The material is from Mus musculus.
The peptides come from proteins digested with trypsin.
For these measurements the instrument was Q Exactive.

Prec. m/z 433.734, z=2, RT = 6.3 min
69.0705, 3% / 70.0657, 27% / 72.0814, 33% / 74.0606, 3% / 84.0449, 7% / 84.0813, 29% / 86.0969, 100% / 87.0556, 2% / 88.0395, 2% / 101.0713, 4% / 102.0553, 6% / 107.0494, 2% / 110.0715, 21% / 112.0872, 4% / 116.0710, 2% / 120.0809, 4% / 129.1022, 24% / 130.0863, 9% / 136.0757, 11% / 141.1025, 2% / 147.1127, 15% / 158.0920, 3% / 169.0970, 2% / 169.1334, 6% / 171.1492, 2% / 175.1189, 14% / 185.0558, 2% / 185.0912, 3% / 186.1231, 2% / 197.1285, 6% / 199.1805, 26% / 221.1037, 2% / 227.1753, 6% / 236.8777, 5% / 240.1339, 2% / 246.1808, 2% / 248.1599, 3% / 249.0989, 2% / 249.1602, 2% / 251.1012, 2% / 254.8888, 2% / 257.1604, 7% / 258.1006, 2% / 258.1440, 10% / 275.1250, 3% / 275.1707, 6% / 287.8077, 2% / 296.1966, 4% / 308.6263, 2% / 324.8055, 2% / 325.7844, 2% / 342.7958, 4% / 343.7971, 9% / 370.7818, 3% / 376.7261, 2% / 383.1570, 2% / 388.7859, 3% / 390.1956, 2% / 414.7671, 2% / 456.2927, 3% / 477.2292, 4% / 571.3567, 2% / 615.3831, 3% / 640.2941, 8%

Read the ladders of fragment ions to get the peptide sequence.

The precursor m/z of 433.734 at charge 2+ translates to a neutral mass of 865.453 Da.

For the y series, read from the C-terminus and start from water plus a proton (19.018):
y1 147.1127: +128.0949 = K
y2 275.1707: +128.0580 = Q
y3 390.1956: +115.0249 = D
y4 477.2292: +87.0336 = S
y5 640.2941: +163.0649 = Y
Last y ion to MH+: 226.17 = tentatively L/I + L/I

Result: [226.17]YSDQK, incomplete where a mass is shown.

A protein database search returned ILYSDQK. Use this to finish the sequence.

226.17 Da is IL, whose residues add up to 226.168.
Peptide mass: 865.455 Da (calculated).

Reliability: 99%
Annotated peaks: 147.11: y1 +K, 275.17: y2 +Q, 390.20: y3 +D, 477.23: y4 +S, 640.29: y5 +Y, 227.18: b2 +IL, 129.10: y1-H2O, 130.09: y1-NH3, 257.16: y2-H2O, 258.14: y2-NH3, 199.18: a2, 84.04: imm. Q-NH3, 84.08: imm. K-NH3, 86.10: imm. L/I, 88.04: imm. D, 101.07: imm. Q, 136.08: imm. Y